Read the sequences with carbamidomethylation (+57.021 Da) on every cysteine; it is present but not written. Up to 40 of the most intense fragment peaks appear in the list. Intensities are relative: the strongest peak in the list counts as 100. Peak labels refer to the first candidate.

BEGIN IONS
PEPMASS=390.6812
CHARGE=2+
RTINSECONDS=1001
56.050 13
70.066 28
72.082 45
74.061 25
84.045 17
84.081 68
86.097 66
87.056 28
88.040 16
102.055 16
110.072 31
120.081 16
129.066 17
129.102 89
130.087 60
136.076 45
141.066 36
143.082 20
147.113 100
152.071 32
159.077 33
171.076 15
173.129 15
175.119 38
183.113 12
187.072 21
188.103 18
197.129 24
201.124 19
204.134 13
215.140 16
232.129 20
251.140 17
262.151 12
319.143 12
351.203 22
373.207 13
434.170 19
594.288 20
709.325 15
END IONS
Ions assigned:
ion	m/z
y1	147.113
y3	351.203
y6	594.288
y7	709.325
b2	187.072
y1-H2O	129.102
y1-NH3	130.087
a2	159.077
imm. K-NH3	84.081
imm. D	88.040
imm. F	120.081
Best hit: ADGADGFK
Estimated confidence: confident, 98%
Also possible: none close
Modifications: none | Calculated mass: 779.3450 Da | Mass error: +3.7 ppm | Share of listed intensity explained: 40% | Cleavages seen: 4 of 7 | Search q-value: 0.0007 | Species: Caenorhabditis elegans | Residues whose order the peaks leave open: G3-D5, G6-F7

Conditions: Organisms in this study: Caenorhabditis elegans and Homo sapiens. Enzyme: trypsin. Mass spectrometer Q Exactive HF, fragmentation HCD.